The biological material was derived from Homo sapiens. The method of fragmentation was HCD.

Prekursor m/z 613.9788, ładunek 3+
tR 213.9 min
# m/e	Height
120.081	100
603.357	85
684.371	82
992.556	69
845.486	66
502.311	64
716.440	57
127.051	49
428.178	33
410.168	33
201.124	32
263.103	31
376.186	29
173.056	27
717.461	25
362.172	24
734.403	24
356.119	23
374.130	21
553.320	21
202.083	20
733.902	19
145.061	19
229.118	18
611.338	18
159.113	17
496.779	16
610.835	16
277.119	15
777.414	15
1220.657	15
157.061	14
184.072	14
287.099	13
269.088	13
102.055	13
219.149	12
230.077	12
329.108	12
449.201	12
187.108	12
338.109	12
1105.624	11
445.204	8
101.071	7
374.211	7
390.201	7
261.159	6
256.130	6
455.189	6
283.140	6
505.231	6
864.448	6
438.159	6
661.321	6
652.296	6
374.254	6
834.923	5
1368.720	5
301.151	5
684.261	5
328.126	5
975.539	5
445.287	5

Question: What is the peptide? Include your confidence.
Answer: GDNSVFDIFELTGAARK
How sure: 99%

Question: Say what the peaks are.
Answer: Imm-F at 120.081, y_6 at 603.357, y_12 2+ at 684.371, y_9 at 992.556, y_8 at 845.486, y_5 at 502.311, y_7 at 716.440, int. DI-CO at 201.124, int. FD at 263.103, int. FDI at 376.186, b_2 at 173.056, int. VFD at 362.172, y_13 2+ isotope at 734.403, b_4-H2O at 356.119, b_4 at 374.130, y_10 2+ at 553.320, int. NS at 202.083, y_13 2+ at 733.902, a_2 at 145.061, int. DI at 229.118, y_11 2+ isotope at 611.338, int. SV-CO at 159.113, y_9 2+ at 496.779, y_11 2+ at 610.835, int. FE at 277.119, y_14 2+ at 777.414, y_11 at 1220.657, int. NS-H2O at 184.072, b_3 at 287.099, b_3-H2O at 269.088, Imm-E at 102.055, int. DN at 230.077, int. SVFD at 449.201, int. SV at 187.108, y_10 at 1105.624, int. IFE at 390.201, int. IF at 261.159, b_5-H2O at 455.189, int. NSV-H2O at 283.140, int. DIFE at 505.231, y_3 at 374.254, int. NSV at 301.151, y_4 at 445.287

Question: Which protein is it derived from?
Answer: Thrombospondin-1 (THBS1, P07996), residues 26 to 42.

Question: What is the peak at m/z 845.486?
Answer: Identity of m/z 845.486: y_8 - the last 8 residues (ELTGAARK), charge 1+.

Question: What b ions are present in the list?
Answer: b2, b3 and b4.

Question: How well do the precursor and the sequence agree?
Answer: The deviation from the calculated m/z of 613.9794 is -0.9 ppm.